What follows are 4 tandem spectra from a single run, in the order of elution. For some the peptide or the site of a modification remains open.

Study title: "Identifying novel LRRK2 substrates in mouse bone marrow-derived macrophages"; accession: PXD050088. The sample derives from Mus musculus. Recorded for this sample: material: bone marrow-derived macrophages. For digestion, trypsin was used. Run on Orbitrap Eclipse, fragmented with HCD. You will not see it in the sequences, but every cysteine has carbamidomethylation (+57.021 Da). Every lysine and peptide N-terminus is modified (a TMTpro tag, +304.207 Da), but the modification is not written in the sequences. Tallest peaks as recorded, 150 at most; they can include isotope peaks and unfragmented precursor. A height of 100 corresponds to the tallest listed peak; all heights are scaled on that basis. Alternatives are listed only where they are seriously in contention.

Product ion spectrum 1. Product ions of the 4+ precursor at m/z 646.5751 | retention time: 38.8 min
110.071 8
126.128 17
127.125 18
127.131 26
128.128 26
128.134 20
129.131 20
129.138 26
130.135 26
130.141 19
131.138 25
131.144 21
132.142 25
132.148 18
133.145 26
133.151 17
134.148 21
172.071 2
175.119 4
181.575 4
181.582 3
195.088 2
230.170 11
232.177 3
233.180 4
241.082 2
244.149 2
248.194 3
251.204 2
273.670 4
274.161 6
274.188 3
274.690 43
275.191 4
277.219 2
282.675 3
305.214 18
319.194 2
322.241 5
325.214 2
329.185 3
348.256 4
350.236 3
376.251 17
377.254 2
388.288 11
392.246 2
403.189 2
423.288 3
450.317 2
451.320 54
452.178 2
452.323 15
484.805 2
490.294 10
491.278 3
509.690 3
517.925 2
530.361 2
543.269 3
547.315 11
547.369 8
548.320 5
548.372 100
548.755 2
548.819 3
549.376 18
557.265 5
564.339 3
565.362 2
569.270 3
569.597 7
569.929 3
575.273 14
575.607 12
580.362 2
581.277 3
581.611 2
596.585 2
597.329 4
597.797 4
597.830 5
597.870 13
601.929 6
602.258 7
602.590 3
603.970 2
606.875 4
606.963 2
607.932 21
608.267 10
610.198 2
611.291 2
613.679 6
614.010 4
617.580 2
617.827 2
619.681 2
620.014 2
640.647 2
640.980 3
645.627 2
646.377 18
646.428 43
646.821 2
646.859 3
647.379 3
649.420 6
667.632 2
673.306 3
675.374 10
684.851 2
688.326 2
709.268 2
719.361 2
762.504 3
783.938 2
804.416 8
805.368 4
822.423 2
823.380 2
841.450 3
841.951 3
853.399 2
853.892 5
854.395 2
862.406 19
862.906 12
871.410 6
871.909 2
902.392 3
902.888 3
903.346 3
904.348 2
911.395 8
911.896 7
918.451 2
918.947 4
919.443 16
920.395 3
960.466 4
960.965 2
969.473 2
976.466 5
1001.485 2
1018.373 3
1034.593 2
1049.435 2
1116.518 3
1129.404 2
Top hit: ANGQEN[+0.9840]GHVRS[+79.9663]NGDLTPK
Match confidence: highly likely
Other candidates: nothing close
Elemental formula: C92[13C]14H174N29[15N]4O39P | Error: -0.9 ppm | Share of listed intensity explained: 69% | Backbone bonds with an ion: 13 of 17 | Species: Mus musculus
What each peak is: 110.071 is H immonium, 126.128 is reporter, 127.125 is reporter, 127.131 is reporter, 128.128 is reporter, 128.134 is reporter, 129.131 is reporter, 129.138 is reporter, 130.135 is reporter, 130.141 is reporter, 131.138 is reporter, 131.144 is reporter, 132.142 is reporter, 132.148 is reporter, 133.145 is reporter, 133.151 is reporter, 134.148 is reporter, 172.071 is int(NG), 195.088 is int(GH), 274.690 is y2(2+), 275.191 is y2(2+)+i, 305.214 is tag ion, 325.214 is y3(2+), 348.256 is a1, 376.251 is b1, 377.254 is b1+i, 451.320 is y1, 452.323 is y1+i, 490.294 is b2, 530.361 is y2-H2O, 547.315 is b3, 548.320 is b3+i, 548.372 is y2, 548.755 is b8-NH3(2+), 549.376 is y2+i, 557.265 is b8(2+), 597.797 is b9-H2O(2+), 607.932 is b14(3+), 608.267 is b14(3+)+i, 647.379 is a4, 649.420 is y3, 675.374 is b4, 684.851 is b10(2+), 719.361 is b11-H3PO4(2+), 762.504 is y4, 783.938 is y12-H3PO4(2+), 804.416 is b5, 841.450 is y13-H3PO4(2+), 841.951 is y13-H3PO4(2+)+i, 862.406 is b14-H3PO4(2+), 862.906 is b14-H3PO4(2+)+i, 902.392 is b14-H2O(2+), 902.888 is b14-NH3(2+), 911.395 is b14(2+), 911.896 is b14(2+)+i, 918.947 is b15-H3PO4(2+), 919.443 is b6, 969.473 is b16-H3PO4(2+), 976.466 is b7

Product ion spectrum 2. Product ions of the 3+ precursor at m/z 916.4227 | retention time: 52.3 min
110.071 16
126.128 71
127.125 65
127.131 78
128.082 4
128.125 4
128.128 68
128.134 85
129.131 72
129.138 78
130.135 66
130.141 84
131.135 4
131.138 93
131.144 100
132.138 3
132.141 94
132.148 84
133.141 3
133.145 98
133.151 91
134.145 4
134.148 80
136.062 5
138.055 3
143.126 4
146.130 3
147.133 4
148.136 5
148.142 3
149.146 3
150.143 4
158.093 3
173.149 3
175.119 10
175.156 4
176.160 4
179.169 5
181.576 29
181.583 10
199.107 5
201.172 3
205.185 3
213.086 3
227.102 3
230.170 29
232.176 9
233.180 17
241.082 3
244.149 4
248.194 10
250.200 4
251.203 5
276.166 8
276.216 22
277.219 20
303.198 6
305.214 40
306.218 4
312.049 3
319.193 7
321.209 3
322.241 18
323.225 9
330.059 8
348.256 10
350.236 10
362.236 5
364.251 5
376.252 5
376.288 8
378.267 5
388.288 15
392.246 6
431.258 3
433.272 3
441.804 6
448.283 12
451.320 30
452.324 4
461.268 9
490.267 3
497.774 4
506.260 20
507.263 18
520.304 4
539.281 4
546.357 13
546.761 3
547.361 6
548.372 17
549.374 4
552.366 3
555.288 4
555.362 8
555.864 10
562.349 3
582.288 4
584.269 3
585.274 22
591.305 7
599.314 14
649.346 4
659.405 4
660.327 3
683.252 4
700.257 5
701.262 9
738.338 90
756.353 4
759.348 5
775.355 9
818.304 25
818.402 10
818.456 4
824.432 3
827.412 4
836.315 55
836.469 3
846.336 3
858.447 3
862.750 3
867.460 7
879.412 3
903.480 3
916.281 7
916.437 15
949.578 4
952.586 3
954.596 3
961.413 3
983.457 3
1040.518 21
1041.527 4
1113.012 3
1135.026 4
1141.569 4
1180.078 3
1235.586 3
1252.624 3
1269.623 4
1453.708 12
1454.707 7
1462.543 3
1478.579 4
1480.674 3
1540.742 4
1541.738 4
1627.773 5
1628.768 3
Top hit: SS[+79.9663]PVNNHSSPSQTPALCPPETR
Match confidence: more likely than not
Other candidates: SSPVNNHS[+79.9663]SPSQTPALCPPETR - less likely
Same sequence; the site is what is uncertain.
Species: Mus musculus
What each peak is for the leading candidate: 110.071 is H immonium, 126.128 is reporter, 127.125 is reporter, 127.131 is reporter, 128.125 is reporter, 128.128 is reporter, 128.134 is reporter, 129.131 is reporter, 129.138 is reporter, 130.135 is reporter, 130.141 is reporter, 131.135 is reporter, 131.138 is reporter, 131.144 is reporter, 132.138 is reporter, 132.141 is reporter, 132.148 is reporter, 133.141 is reporter, 133.145 is reporter, 133.151 is reporter, 134.145 is reporter, 134.148 is reporter, 158.093 is y1-NH3, 175.119 is y1, 276.166 is y2, 305.214 is tag ion, 306.218 is tag ion+i, 364.251 is a1, 392.246 is b1, 461.268 is b2-H3PO4, 555.288 is b8-H3PO4(2+), 582.288 is y5-NH3, 599.314 is y5, 759.348 is y6, 983.457 is b6, 1040.518 is y9, 1041.527 is y9+i, 1141.569 is y10, 1269.623 is y11, 1453.708 is y13, 1454.707 is y13+i, 1540.742 is y14, 1541.738 is y14+i, 1627.773 is y15, 1628.768 is y15+i

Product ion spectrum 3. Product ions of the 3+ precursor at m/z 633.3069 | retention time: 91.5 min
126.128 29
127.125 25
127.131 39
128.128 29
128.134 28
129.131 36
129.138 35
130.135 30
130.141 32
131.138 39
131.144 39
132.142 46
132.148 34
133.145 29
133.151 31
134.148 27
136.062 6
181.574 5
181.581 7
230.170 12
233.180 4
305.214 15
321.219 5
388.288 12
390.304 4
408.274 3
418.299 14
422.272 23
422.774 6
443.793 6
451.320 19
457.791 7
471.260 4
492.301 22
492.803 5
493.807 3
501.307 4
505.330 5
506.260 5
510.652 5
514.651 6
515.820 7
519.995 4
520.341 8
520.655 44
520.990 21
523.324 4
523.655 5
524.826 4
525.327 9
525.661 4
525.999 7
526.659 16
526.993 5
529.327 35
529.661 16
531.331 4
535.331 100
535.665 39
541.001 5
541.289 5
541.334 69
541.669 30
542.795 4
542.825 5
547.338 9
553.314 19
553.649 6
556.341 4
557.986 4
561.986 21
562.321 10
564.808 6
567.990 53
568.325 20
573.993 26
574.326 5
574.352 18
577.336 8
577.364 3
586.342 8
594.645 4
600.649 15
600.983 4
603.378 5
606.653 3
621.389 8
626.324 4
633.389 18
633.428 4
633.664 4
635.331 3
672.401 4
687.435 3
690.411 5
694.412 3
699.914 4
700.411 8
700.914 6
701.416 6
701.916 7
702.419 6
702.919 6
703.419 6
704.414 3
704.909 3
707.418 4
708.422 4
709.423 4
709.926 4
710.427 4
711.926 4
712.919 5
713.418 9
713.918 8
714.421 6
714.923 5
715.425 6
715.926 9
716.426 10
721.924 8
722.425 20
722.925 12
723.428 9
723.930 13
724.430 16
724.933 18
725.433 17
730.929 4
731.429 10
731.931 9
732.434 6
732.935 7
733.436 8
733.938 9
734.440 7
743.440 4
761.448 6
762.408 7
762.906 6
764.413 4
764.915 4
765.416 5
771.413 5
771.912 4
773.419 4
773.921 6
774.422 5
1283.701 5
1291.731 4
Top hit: LSS[+79.9663]LRAS[+79.9663]TS[+79.9663]K
Match confidence: more likely than not
Other candidates: LSS[+79.9663]LRAS[+79.9663]T[+79.9663]SK - less likely
Same sequence; the site is what is uncertain.
What each peak is for the leading candidate: 126.128 is reporter, 127.125 is reporter, 127.131 is reporter, 128.128 is reporter, 128.134 is reporter, 129.131 is reporter, 129.138 is reporter, 130.135 is reporter, 130.141 is reporter, 131.138 is reporter, 131.144 is reporter, 132.142 is reporter, 132.148 is reporter, 133.145 is reporter, 133.151 is reporter, 134.148 is reporter, 305.214 is tag ion, 390.304 is a1, 418.299 is b1, 422.272 is b5-H3PO4(2+), 422.774 is b5-H3PO4(2+)+i, 451.320 is y1, 457.791 is b6-H3PO4(2+), 471.260 is b5(2+), 505.330 is b2, 520.341 is y2-H3PO4, 541.289 is b7-H3PO4(2+), 564.808 is y7-H3PO4(2+), 574.352 is b3-H3PO4, 600.649 is precursor-H3PO4(3+), 600.983 is precursor-H3PO4(3+)+i, 621.389 is y3-H3PO4, 687.435 is b4-H3PO4

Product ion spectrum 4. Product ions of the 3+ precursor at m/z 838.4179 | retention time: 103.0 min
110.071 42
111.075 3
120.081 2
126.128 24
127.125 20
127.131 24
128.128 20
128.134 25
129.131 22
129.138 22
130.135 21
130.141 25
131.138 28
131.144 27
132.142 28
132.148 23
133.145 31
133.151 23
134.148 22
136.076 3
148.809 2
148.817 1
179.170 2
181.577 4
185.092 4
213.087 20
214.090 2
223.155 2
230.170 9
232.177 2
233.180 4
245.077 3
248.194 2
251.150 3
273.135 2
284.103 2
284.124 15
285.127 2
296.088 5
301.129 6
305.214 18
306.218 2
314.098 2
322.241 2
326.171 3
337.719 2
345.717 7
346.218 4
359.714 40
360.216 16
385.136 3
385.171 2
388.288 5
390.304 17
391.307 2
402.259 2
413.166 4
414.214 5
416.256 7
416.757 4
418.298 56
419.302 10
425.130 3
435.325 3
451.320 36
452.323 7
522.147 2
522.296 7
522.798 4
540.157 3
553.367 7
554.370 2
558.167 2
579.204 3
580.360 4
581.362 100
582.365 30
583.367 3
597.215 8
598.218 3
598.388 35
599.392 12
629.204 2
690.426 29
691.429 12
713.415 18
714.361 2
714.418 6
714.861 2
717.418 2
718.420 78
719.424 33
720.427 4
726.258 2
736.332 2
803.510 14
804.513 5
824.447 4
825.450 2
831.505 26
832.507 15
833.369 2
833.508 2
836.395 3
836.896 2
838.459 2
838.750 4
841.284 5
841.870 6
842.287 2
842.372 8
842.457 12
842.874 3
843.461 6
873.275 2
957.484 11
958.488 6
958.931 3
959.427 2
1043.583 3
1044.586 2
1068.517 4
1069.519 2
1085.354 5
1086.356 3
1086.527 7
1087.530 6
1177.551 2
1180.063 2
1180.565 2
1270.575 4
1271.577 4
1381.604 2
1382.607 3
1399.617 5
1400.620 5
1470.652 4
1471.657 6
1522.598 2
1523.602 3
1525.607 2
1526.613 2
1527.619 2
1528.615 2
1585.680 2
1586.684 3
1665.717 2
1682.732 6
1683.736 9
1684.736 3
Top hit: IYHLPDAES[-18.0106]DEDEDFK
Match confidence: highly likely
Other candidates: nothing close
Elemental formula: C100[13C]14H167N21[15N]4O38 | Error: +2.5 ppm | Share of listed intensity explained: 91% | Backbone bonds with an ion: 14 of 15 | Species: Mus musculus
What each peak is: 110.071 is H immonium, 111.075 is H immonium+i, 120.081 is F immonium, 126.128 is reporter, 127.125 is reporter, 127.131 is reporter, 128.128 is reporter, 128.134 is reporter, 129.131 is reporter, 129.138 is reporter, 130.135 is reporter, 130.141 is reporter, 131.138 is reporter, 131.144 is reporter, 132.142 is reporter, 132.148 is reporter, 133.145 is reporter, 133.151 is reporter, 134.148 is reporter, 136.076 is Y immonium, 185.092 is int(PD-CO), 213.087 is int(PD), 214.090 is int(PD)+i, 223.155 is int(HL-CO), 245.077 is int(DE), 251.150 is int(HL), 273.135 is int(YH-CO), 284.124 is int(PDA), 285.127 is int(PDA)+i, 296.088 is int(ES[-18.0106]D-H2O), 301.129 is int(YH), 305.214 is tag ion, 306.218 is tag ion+i, 314.098 is int(ES[-18.0106]D), 326.171 is int(LPD), 359.714 is b3(2+), 360.216 is b3(2+)+i, 385.136 is int(DAES[-18.0106]), 390.304 is a1, 391.307 is a1+i, 413.166 is int(PDAE), 414.214 is int(YHL), 416.256 is b4(2+), 416.757 is b4(2+)+i, 418.298 is b1, 419.302 is b1+i, 451.320 is y1, 452.323 is y1+i, 522.296 is b6(2+), 522.798 is b6(2+)+i, 553.367 is a2, 554.370 is a2+i, 581.362 is b2, 582.365 is b2+i, 583.367 is b2+2i, 597.215 is int(PDAES[-18.0106]D), 598.218 is int(PDAES[-18.0106]D)+i, 598.388 is y2, 599.392 is y2+i, 690.426 is a3, 691.429 is a3+i, 713.415 is y3, 714.361 is b10(2+), 714.418 is y3+i, 714.861 is b10(2+)+i, 718.420 is b3, 719.424 is b3+i, 720.427 is b3+2i, 803.510 is a4, 804.513 is a4+i, 824.447 is y4-H2O, 825.450 is y4-H2O+i, 831.505 is b4, 832.507 is b4+i, 833.508 is b4+2i, 836.395 is b12(2+), 836.896 is b12(2+)+i, 841.870 is y12(2+), 842.372 is y12(2+)+i, 842.457 is y4, 842.874 is y12(2+)+2i, 843.461 is y4+i, 957.484 is y5, 958.488 is y5+i, 1043.583 is b6, 1044.586 is b6+i, 1068.517 is y6-H2O, 1069.519 is y6-H2O+i, 1086.527 is y6, 1087.530 is y6+i, 1270.575 is y8, 1271.577 is y8+i, 1381.604 is y9-H2O, 1382.607 is y9-H2O+i, 1399.617 is y9, 1400.620 is y9+i, 1470.652 is y10, 1471.657 is y10+i, 1585.680 is y11, 1586.684 is y11+i, 1665.717 is y12-NH3, 1682.732 is y12, 1683.736 is y12+i, 1684.736 is y12+2i